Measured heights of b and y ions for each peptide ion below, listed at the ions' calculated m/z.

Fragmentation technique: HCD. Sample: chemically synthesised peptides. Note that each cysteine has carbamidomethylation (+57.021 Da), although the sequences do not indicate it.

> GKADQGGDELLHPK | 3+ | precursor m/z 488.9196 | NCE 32
147.113 [9] <y(1)>
186.124 [23] <b(2)>
191.116 [2] <y(3)++>
244.166 [100] <y(2)>
247.658 [3] <y(4)++>
250.627 [3] <b(5)++>
257.161 [5] <b(3)>
279.138 [3] <b(6)++>
304.200 [6] <y(5)++>
365.162 [2] <b(8)++>
368.721 [1] <y(6)++>
372.188 [13] <b(4)>
381.224 [33] <y(3)>
426.235 [4] <y(7)++>
429.683 [2] <b(9)++>
454.745 [2] <y(8)++>
494.309 [48] <y(4)>
500.246 [6] <b(5)>
547.285 [2] <y(10)++>
557.268 [5] <b(6)>
604.799 [3] <y(11)++>
607.393 [37] <y(5)>
611.297 [2] <b(12)++>
614.289 [7] <b(7)>
640.318 [7] <y(12)++>
729.316 [27] <b(8)>
736.435 [17] <y(6)>
851.462 [9] <y(7)>
858.359 [25] <b(9)>
908.484 [7] <y(8)>
965.505 [14] <y(9)>
971.443 [8] <b(10)>
1084.527 [6] <b(11)>

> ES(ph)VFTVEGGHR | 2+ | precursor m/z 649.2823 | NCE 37
175.119 [32] <y(1)>
297.048 [3] <b(2)>
312.178 [7] <y(2)>
369.199 [9] <y(3)>
378.193 [5] <y(7)++>
426.221 [63] <y(4)>
451.728 [4] <y(8)++>
555.263 [81] <y(5)>
654.332 [69] <y(6)>
755.379 [100] <y(7)>
902.448 [86] <y(8)>
1001.516 [5] <y(9)>

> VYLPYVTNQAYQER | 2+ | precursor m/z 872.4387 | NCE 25
175.119 [1] <y(1)>
263.139 [35] <b(2)>
304.162 [2] <y(2)>
376.223 [7] <b(3)>
432.220 [4] <y(3)>
473.276 [2] <b(4)>
595.283 [5] <y(4)>
636.339 [2] <b(5)>
666.321 [6] <y(5)>
684.831 [100] <y(11)++>
735.408 [3] <b(6)>
741.373 [31] <y(12)++>
794.379 [3] <y(6)>
908.422 [7] <y(7)>
1009.470 [22] <y(8)>
1108.538 [11] <y(9)>
1271.601 [5] <y(10)>
1368.654 [44] <y(11)>
1481.738 [3] <y(12)>

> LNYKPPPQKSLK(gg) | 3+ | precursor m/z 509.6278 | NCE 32
228.134 [71] <b(2)>
261.156 [31] <y(1)>
308.676 [9] <b(5)++>
357.203 [11] <b(6)++>
374.240 [9] <y(2)>
391.198 [13] <b(3)>
405.729 [2] <b(7)++>
407.743 [12] <y(6)++>
456.269 [40] <y(7)++>
461.272 [7] <y(3)>
504.795 [98] <y(8)++>
519.293 [5] <b(4)>
568.843 [15] <y(9)++>
577.322 [4] <b(10)++>
589.367 [12] <y(4)>
616.345 [15] <b(5)>
633.864 [2] <b(11)++>
650.375 [21] <y(10)++>
707.396 [27] <y(11)++>
713.398 [4] <b(6)>
717.425 [5] <y(5)>
814.478 [36] <y(6)>
911.531 [37] <y(7)>
938.509 [3] <b(8)>
1008.584 [100] <y(8)>
1153.636 [2] <b(10)>

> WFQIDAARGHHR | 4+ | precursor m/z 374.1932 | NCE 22
156.593 [5] <y(2)++>
175.119 [10] <y(1)>
225.122 [2] <y(3)++>
268.816 [18] <y(7)+++>
307.158 [10] <y(8)+++>
312.178 [4] <y(2)>
331.683 [1] <y(5)++>
334.155 [7] <b(2)>
344.853 [4] <y(9)+++>
367.202 [14] <y(6)++>
387.539 [3] <y(10)+++>
402.720 [63] <y(7)++>
436.562 [15] <y(11)+++>
460.234 [100] <y(8)++>
462.214 [6] <b(3)>
506.258 [1] <y(4)>
516.776 [60] <y(9)++>
580.805 [15] <y(10)++>

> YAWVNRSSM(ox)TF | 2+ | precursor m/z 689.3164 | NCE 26
166.086 [22] <y(1)>
235.108 [57] <b(2)>
267.134 [58] <y(2)>
414.169 [8] <y(3)>
421.187 [66] <b(3)>
482.735 [2] <b(8)++>
501.201 [4] <y(4)>
520.255 [15] <b(4)>
556.253 [12] <b(9)++>
572.266 [50] <y(9)++>
588.233 [6] <y(5)>
606.777 [22] <b(10)++>
607.785 [5] <y(10)++>
634.298 [3] <b(5)>
744.334 [15] <y(6)>
790.399 [19] <b(6)>
858.377 [100] <y(7)>
877.432 [26] <b(7)>
957.446 [97] <y(8)>
964.464 [17] <b(8)>
1111.499 [37] <b(9)>
1143.525 [70] <y(9)>
1212.547 [7] <b(10)>
1214.562 [18] <y(10)>

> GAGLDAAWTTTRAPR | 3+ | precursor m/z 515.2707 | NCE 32
129.066 [8] <b(2)>
175.119 [2] <y(1)>
186.087 [8] <b(3)>
272.172 [2] <y(2)>
299.171 [2] <b(4)>
343.209 [1] <y(3)>
401.730 [3] <y(7)++>
494.770 [13] <y(8)++>
530.288 [20] <y(9)++>
565.807 [45] <y(10)++>
600.358 [1] <y(5)>
601.302 [1] <b(12)++>
623.320 [100] <y(11)++>
679.862 [11] <y(12)++>
708.373 [57] <y(13)++>

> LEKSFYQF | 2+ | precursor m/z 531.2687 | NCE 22
166.086 [95] <y(1)>
243.134 [59] <b(2)>
294.145 [31] <y(2)>
371.229 [5] <b(3)>
384.700 [9] <b(6)++>
448.729 [100] <b(7)++>
457.208 [13] <y(3)>
604.277 [2] <y(4)>
605.329 [15] <b(5)>
691.309 [4] <y(5)>
768.393 [44] <b(6)>
819.404 [55] <y(6)>
896.451 [55] <b(7)>
948.446 [17] <y(7)>

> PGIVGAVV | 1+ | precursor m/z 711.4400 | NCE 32
155.081 [39] <b(2)>
217.155 [8] <y(2)>
268.166 [100] <b(3)>
367.234 [56] <b(4)>
424.255 [20] <b(5)>
444.282 [8] <y(5)>
495.293 [90] <b(6)>
594.361 [48] <b(7)>

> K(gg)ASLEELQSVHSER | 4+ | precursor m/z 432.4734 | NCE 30
175.119 [25] <y(1)>
264.630 [31] <y(4)++>
304.162 [9] <y(2)>
314.182 [38] <b(2)>
319.170 [6] <y(8)+++>
357.680 [35] <y(6)++>
391.194 [57] <y(3)>
401.214 [85] <b(3)>
421.709 [29] <y(7)++>
442.893 [2] <y(11)+++>
478.251 [57] <y(8)++>
514.298 [47] <b(4)>
528.253 [100] <y(4)>
542.773 [35] <y(9)++>
607.294 [31] <y(10)++>
627.321 [30] <y(5)>
643.341 [25] <b(5)>
663.836 [3] <y(11)++>
714.353 [91] <y(6)>
772.384 [19] <b(6)>
842.411 [38] <y(7)>
955.496 [10] <y(8)>